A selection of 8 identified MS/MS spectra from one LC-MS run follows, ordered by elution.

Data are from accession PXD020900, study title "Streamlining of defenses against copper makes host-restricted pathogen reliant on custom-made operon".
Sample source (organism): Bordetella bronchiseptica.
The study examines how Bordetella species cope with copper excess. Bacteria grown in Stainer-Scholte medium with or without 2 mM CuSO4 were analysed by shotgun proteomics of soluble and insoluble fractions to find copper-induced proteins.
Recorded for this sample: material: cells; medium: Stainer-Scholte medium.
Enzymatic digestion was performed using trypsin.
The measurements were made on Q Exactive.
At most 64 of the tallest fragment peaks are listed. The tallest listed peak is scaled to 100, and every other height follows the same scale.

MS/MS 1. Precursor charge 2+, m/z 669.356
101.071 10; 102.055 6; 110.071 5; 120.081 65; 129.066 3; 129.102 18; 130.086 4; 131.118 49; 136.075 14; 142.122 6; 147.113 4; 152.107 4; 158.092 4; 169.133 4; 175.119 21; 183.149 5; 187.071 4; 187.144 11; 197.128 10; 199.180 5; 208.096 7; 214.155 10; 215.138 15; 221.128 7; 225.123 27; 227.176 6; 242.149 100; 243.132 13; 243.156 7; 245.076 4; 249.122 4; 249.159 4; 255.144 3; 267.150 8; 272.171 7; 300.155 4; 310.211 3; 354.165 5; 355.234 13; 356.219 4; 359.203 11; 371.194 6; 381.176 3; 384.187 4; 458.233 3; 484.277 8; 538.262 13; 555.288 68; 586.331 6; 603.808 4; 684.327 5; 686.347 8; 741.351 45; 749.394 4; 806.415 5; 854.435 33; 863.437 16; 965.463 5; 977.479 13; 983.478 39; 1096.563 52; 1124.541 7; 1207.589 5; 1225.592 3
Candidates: {"LQIELGEPGPER": 0.99}
Precursor neutral mass: 1336.697 Da
Peak labels:
101.071 10 immonium Q; 102.055 6 immonium E; 110.071 5 none; 120.081 65 none; 129.066 3 none; 129.102 18 none; 130.086 4 none; 131.118 49 none; 136.075 14 none; 142.122 6 none; 147.113 4 none; 152.107 4 none; 158.092 4 y1-NH3; 169.133 4 none; 175.119 21 y1; 183.149 5 none; 187.071 4 GE internal; 187.144 11 none; 197.128 10 none; 199.180 5 none; 208.096 7 none; 214.155 10 a2; 215.138 15 none; 221.128 7 none; 225.123 27 b2-NH3; 227.176 6 none; 242.149 100 b2; 243.132 13 IE internal; 243.156 7 none; 245.076 4 none; 249.122 4 none; 249.159 4 none; 255.144 3 none; 267.150 8 none; 272.171 7 none; 300.155 4 ELG internal; 310.211 3 none; 354.165 5 none; 355.234 13 b3; 356.219 4 IEL internal; 359.203 11 none; 371.194 6 QIE internal; 381.176 3 EPGP internal; 384.187 4 y3-NH3; 458.233 3 y4; 484.277 8 b4; 538.262 13 y5-NH3; 555.288 68 y5; 586.331 6 none; 603.808 4 y11-H2O^2; 684.327 5 y6; 686.347 8 none; 741.351 45 y7; 749.394 4 none; 806.415 5 none; 854.435 33 y8; 863.437 16 none; 965.463 5 y9-H2O; 977.479 13 none; 983.478 39 y9; 1096.563 52 y10; 1124.541 7 none; 1207.589 5 y11-NH3; 1225.592 3 none
Probable co-eluting peptide: LTFNGGYNISPR/2 at m/z 669.84, with 215.138 is b2, 272.171 is y2, 359.203 is y3, 586.331 is y5, 749.394 is y6, 806.415 is y7, 863.437 is y8, 977.479 is y9, 1124.541 is y10, 1225.592 is y11

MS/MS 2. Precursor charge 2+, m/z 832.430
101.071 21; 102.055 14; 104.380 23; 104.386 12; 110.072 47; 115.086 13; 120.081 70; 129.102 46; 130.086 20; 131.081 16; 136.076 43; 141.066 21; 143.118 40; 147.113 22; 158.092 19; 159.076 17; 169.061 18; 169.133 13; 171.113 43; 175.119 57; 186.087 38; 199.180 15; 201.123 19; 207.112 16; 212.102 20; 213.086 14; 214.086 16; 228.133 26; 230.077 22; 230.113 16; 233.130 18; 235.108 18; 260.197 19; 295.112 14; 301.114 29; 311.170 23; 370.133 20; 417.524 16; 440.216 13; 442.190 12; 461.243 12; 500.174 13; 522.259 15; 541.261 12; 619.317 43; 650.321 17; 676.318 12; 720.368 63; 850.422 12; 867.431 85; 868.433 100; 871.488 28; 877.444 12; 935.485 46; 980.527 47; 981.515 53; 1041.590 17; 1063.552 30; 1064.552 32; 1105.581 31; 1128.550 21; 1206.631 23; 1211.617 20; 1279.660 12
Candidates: {"VAGTETGITALQM[+15.9949]DIK": 0.99}
Precursor neutral mass: 1662.845 Da
Peak labels:
101.071 21 immonium Q; 102.055 14 immonium E; 104.380 23 none; 104.386 12 none; 110.072 47 none; 115.086 13 none; 120.081 70 none; 129.102 46 y1-H2O; 130.086 20 y1-NH3; 131.081 16 none; 136.076 43 none; 141.066 21 none; 143.118 40 a2; 147.113 22 y1; 158.092 19 none; 159.076 17 none; 169.061 18 none; 169.133 13 none; 171.113 43 b2; 175.119 57 none; 186.087 38 none; 199.180 15 none; 201.123 19 none; 207.112 16 none; 212.102 20 AGT-H2O internal; 213.086 14 none; 214.086 16 none; 228.133 26 b3; 230.077 22 none; 230.113 16 AGT internal; 233.130 18 none; 235.108 18 none; 260.197 19 y2; 295.112 14 none; 301.114 29 none; 311.170 23 b4-H2O; 370.133 20 none; 417.524 16 none; 440.216 13 b5-H2O; 442.190 12 none; 461.243 12 none; 500.174 13 none; 522.259 15 y4; 541.261 12 b6-H2O; 619.317 43 none; 650.321 17 y5; 676.318 12 none; 720.368 63 none; 850.422 12 none; 867.431 85 none; 868.433 100 none; 871.488 28 y8-CH4SO; 877.444 12 none; 935.485 46 y8; 980.527 47 none; 981.515 53 none; 1041.590 17 y10-CH4SO; 1063.552 30 none; 1064.552 32 none; 1105.581 31 none; 1128.550 21 none; 1206.631 23 y11; 1211.617 20 none; 1279.660 12 none
Probable co-eluting peptide: ANDSFM[+15.9949]IFTGTANTR/2 at m/z 831.38, with 175.119 is y1, 186.087 is b2, 301.114 is b3, 461.243 is y4, 619.317 is y6, 720.368 is y7, 867.431 is y8

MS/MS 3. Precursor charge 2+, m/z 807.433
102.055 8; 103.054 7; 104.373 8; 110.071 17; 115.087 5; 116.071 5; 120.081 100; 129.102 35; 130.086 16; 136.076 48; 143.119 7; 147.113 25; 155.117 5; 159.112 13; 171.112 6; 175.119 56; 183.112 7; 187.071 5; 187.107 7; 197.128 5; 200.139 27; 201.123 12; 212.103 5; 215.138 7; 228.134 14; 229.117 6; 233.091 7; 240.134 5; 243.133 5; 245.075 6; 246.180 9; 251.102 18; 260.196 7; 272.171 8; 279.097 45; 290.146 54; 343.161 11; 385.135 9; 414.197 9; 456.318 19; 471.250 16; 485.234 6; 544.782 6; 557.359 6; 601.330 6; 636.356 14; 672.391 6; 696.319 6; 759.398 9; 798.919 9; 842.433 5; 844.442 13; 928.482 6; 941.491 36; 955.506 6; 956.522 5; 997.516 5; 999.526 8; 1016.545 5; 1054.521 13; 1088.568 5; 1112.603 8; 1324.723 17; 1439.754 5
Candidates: {"NIDAALAGITIRDDR": 0.99}
Precursor neutral mass: 1612.851 Da
Peak labels:
102.055 8 none; 103.054 7 none; 104.373 8 none; 110.071 17 none; 115.087 5 none; 116.071 5 none; 120.081 100 none; 129.102 35 none; 130.086 16 none; 136.076 48 none; 143.119 7 none; 147.113 25 none; 155.117 5 none; 159.112 13 none; 171.112 6 none; 175.119 56 y1; 183.112 7 none; 187.071 5 none; 187.107 7 none; 197.128 5 none; 200.139 27 a2; 201.123 12 none; 212.103 5 none; 215.138 7 none; 228.134 14 b2; 229.117 6 none; 233.091 7 none; 240.134 5 none; 243.133 5 none; 245.075 6 none; 246.180 9 none; 251.102 18 none; 260.196 7 none; 272.171 8 none; 279.097 45 none; 290.146 54 y2; 343.161 11 b3; 385.135 9 none; 414.197 9 b4; 456.318 19 none; 471.250 16 none; 485.234 6 b5; 544.782 6 none; 557.359 6 none; 601.330 6 none; 636.356 14 y12^2; 672.391 6 none; 696.319 6 none; 759.398 9 none; 798.919 9 parent-NH3^2; 842.433 5 none; 844.442 13 none; 928.482 6 y8-NH3; 941.491 36 none; 955.506 6 none; 956.522 5 none; 997.516 5 none; 999.526 8 y9-NH3; 1016.545 5 y9; 1054.521 13 none; 1088.568 5 none; 1112.603 8 y10-NH3; 1324.723 17 b13; 1439.754 5 b14

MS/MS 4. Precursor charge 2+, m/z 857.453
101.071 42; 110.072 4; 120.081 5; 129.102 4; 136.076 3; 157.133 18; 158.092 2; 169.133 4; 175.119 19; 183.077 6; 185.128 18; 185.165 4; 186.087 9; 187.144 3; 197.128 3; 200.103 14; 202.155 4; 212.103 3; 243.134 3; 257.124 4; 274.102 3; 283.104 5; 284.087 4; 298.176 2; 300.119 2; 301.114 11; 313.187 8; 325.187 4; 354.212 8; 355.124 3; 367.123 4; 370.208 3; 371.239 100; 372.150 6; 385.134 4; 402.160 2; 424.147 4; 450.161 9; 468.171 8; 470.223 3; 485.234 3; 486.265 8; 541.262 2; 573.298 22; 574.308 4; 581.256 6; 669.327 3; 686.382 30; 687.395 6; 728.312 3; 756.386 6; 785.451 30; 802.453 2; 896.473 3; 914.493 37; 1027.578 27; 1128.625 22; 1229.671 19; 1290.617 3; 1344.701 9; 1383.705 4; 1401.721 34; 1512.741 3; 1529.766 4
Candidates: {"IAQGDTTLEVLSDPVR": 0.99}
Precursor neutral mass: 1712.891 Da
Peak labels:
101.071 42 immonium Q; 110.072 4 none; 120.081 5 none; 129.102 4 none; 136.076 3 none; 157.133 18 a2; 158.092 2 y1-NH3; 169.133 4 PV-CO internal; 175.119 19 y1; 183.077 6 none; 185.128 18 b2; 185.165 4 none; 186.087 9 QG internal; 187.144 3 none; 197.128 3 PV internal; 200.103 14 AQ internal; 202.155 4 none; 212.103 3 none; 243.134 3 LE internal; 257.124 4 AQG internal; 274.102 3 GDT internal; 283.104 5 none; 284.087 4 none; 298.176 2 none; 300.119 2 SDP internal; 301.114 11 QGD internal; 313.187 8 b3; 325.187 4 none; 354.212 8 y3-NH3; 355.124 3 none; 367.123 4 none; 370.208 3 b4; 371.239 100 y3; 372.150 6 AQGD internal; 385.134 4 none; 402.160 2 QGDT internal; 424.147 4 none; 450.161 9 none; 468.171 8 none; 470.223 3 none; 485.234 3 b5; 486.265 8 y4; 541.262 2 none; 573.298 22 y5; 574.308 4 none; 581.256 6 none; 669.327 3 none; 686.382 30 y6; 687.395 6 none; 728.312 3 none; 756.386 6 y14-H2O^2; 785.451 30 y7; 802.453 2 none; 896.473 3 none; 914.493 37 y8; 1027.578 27 y9; 1128.625 22 y10; 1229.671 19 y11; 1290.617 3 none; 1344.701 9 y12; 1383.705 4 y13-H2O; 1401.721 34 y13; 1512.741 3 y14-NH3; 1529.766 4 y14

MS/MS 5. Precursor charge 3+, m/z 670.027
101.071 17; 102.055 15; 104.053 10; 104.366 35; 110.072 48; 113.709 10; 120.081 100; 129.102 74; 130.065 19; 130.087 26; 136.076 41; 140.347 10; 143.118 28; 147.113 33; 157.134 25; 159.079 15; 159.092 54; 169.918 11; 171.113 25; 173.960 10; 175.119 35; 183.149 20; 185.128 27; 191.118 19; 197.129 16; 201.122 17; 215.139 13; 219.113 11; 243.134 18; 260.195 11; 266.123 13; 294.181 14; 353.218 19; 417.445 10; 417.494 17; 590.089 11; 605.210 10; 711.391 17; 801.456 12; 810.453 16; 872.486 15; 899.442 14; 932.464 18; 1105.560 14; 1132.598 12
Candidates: {"VAEKIDDQWIVHQWIK": 0.90}
Precursor neutral mass: 2007.059 Da
Peak labels:
101.071 17 immonium Q; 102.055 15 immonium E; 104.053 10 none; 104.366 35 none; 110.072 48 immonium H; 113.709 10 none; 120.081 100 none; 129.102 74 y1-H2O; 130.065 19 none; 130.087 26 y1-NH3; 136.076 41 none; 140.347 10 none; 143.118 28 a2; 147.113 33 y1; 157.134 25 none; 159.079 15 none; 159.092 54 immonium W; 169.918 11 none; 171.113 25 b2; 173.960 10 none; 175.119 35 none; 183.149 20 none; 185.128 27 none; 191.118 19 none; 197.129 16 none; 201.122 17 none; 215.139 13 none; 219.113 11 none; 243.134 18 none; 260.195 11 y2; 266.123 13 none; 294.181 14 none; 353.218 19 none; 417.445 10 none; 417.494 17 none; 590.089 11 none; 605.210 10 none; 711.391 17 y5; 801.456 12 none; 810.453 16 y6; 872.486 15 none; 899.442 14 b8; 932.464 18 none; 1105.560 14 none; 1132.598 12 none

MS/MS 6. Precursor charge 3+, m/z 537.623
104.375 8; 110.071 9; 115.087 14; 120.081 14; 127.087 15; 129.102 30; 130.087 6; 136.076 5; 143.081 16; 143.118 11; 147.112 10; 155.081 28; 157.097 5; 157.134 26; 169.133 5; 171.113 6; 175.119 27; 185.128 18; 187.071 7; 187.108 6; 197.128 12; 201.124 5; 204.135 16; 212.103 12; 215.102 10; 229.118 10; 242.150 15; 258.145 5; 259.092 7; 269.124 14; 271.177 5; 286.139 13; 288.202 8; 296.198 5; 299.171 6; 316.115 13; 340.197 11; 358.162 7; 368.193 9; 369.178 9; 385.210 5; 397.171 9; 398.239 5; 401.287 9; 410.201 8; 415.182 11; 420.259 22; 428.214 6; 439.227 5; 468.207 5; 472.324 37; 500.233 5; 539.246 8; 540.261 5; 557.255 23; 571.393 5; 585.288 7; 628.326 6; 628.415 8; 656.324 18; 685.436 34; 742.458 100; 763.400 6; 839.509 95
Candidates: {"LAVDVVNHLDMSLGK": 0.90}
Precursor neutral mass: 1609.847 Da
Peak labels:
104.375 8 none; 110.071 9 immonium H; 115.087 14 none; 120.081 14 none; 127.087 15 none; 129.102 30 y1-H2O; 130.087 6 y1-NH3; 136.076 5 none; 143.081 16 none; 143.118 11 none; 147.112 10 y1; 155.081 28 none; 157.097 5 none; 157.134 26 a2; 169.133 5 none; 171.113 6 none; 175.119 27 none; 185.128 18 b2; 187.071 7 none; 187.108 6 y2-NH3; 197.128 12 none; 201.124 5 none; 204.135 16 y2; 212.103 12 none; 215.102 10 none; 229.118 10 none; 242.150 15 none; 258.145 5 none; 259.092 7 none; 269.124 14 none; 271.177 5 none; 286.139 13 none; 288.202 8 none; 296.198 5 none; 299.171 6 none; 316.115 13 none; 340.197 11 none; 358.162 7 none; 368.193 9 none; 369.178 9 none; 385.210 5 none; 397.171 9 none; 398.239 5 none; 401.287 9 none; 410.201 8 none; 415.182 11 none; 420.259 22 none; 428.214 6 none; 439.227 5 none; 468.207 5 none; 472.324 37 none; 500.233 5 none; 539.246 8 none; 540.261 5 none; 557.255 23 none; 571.393 5 none; 585.288 7 none; 628.326 6 none; 628.415 8 none; 656.324 18 none; 685.436 34 none; 742.458 100 none; 763.400 6 y7; 839.509 95 none

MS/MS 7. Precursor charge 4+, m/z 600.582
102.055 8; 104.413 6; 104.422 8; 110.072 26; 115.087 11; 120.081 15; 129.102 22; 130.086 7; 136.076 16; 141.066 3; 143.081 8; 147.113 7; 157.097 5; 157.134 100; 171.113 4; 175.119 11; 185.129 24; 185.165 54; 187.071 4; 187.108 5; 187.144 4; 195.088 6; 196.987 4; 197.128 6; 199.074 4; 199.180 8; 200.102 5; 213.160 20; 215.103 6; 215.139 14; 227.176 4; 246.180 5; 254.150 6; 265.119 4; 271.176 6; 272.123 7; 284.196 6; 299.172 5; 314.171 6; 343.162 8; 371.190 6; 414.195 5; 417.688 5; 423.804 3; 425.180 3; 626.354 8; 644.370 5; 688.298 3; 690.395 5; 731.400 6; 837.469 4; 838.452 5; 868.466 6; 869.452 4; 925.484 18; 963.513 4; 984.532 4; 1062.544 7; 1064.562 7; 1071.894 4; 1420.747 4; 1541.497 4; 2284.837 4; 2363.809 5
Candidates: {"LVAAGVDVIIVDTAHGHSAGVLER": 0.90}
Precursor neutral mass: 2398.299 Da
Peak labels:
102.055 8 immonium E; 104.413 6 none; 104.422 8 none; 110.072 26 immonium H; 115.087 11 none; 120.081 15 none; 129.102 22 none; 130.086 7 none; 136.076 16 none; 141.066 3 none; 143.081 8 none; 147.113 7 none; 157.097 5 none; 157.134 100 none; 171.113 4 none; 175.119 11 y1; 185.129 24 none; 185.165 54 a2; 187.071 4 none; 187.108 5 none; 187.144 4 none; 195.088 6 none; 196.987 4 none; 197.128 6 none; 199.074 4 none; 199.180 8 none; 200.102 5 AAG internal; 213.160 20 b2; 215.103 6 none; 215.139 14 none; 227.176 4 none; 246.180 5 none; 254.150 6 none; 265.119 4 none; 271.176 6 none; 272.123 7 GVD internal; 284.196 6 b3; 299.172 5 VAAG internal; 314.171 6 y6-NH3^2; 343.162 8 AGVD internal; 371.190 6 GVDV internal; 414.195 5 none; 417.688 5 none; 423.804 3 none; 425.180 3 DTAH internal; 626.354 8 b7; 644.370 5 y6; 688.298 3 none; 690.395 5 none; 731.400 6 y7; 837.469 4 none; 838.452 5 none; 868.466 6 y8; 869.452 4 b18-H2O^2; 925.484 18 y9; 963.513 4 none; 984.532 4 none; 1062.544 7 y10; 1064.562 7 none; 1071.894 4 none; 1420.747 4 none; 1541.497 4 none; 2284.837 4 none; 2363.809 5 none

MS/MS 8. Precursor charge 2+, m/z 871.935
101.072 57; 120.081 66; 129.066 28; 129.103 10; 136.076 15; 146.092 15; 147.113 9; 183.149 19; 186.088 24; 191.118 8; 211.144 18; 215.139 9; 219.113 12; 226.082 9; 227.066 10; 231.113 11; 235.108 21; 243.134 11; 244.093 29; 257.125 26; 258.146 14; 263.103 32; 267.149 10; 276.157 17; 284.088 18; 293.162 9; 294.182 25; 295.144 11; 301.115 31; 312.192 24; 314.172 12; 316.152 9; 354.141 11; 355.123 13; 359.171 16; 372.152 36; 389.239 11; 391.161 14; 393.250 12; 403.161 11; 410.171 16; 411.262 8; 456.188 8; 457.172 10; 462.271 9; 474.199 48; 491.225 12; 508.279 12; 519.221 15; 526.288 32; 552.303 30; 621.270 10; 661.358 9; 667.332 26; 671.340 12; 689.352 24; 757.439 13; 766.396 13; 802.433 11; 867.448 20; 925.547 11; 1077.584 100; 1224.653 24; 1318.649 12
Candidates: {"AGQDFFPLTVDYIEK": 0.99}
Precursor neutral mass: 1741.855 Da
Peak labels:
101.072 57 a2; 120.081 66 immonium F; 129.066 28 b2; 129.103 10 y1-H2O; 136.076 15 immonium Y; 146.092 15 none; 147.113 9 y1; 183.149 19 PL-CO internal; 186.088 24 GQ internal; 191.118 8 none; 211.144 18 PL internal; 215.139 9 LT internal; 219.113 12 none; 226.082 9 none; 227.066 10 none; 231.113 11 none; 235.108 21 DF-CO internal; 243.134 11 IE internal; 244.093 29 QD internal; 257.125 26 b3; 258.146 14 y2-H2O; 263.103 32 DF internal; 267.149 10 FF-CO internal; 276.157 17 y2; 284.088 18 none; 293.162 9 none; 294.182 25 PLT-H2O internal; 295.144 11 FF internal; 301.115 31 GQD internal; 312.192 24 PLT internal; 314.172 12 none; 316.152 9 TVD internal; 354.141 11 b4-H2O; 355.123 13 b4-NH3; 359.171 16 none; 372.152 36 b4; 389.239 11 y3; 391.161 14 QDF internal; 393.250 12 none; 403.161 11 none; 410.171 16 DFF internal; 411.262 8 PLTV internal; 456.188 8 none; 457.172 10 none; 462.271 9 none; 474.199 48 none; 491.225 12 a5; 508.279 12 none; 519.221 15 b5; 526.288 32 PLTVD internal; 552.303 30 y4; 621.270 10 none; 661.358 9 none; 667.332 26 y5; 671.340 12 none; 689.352 24 PLTVDY internal; 757.439 13 none; 766.396 13 y6; 802.433 11 none; 867.448 20 y7; 925.547 11 none; 1077.584 100 y9; 1224.653 24 y10; 1318.649 12 none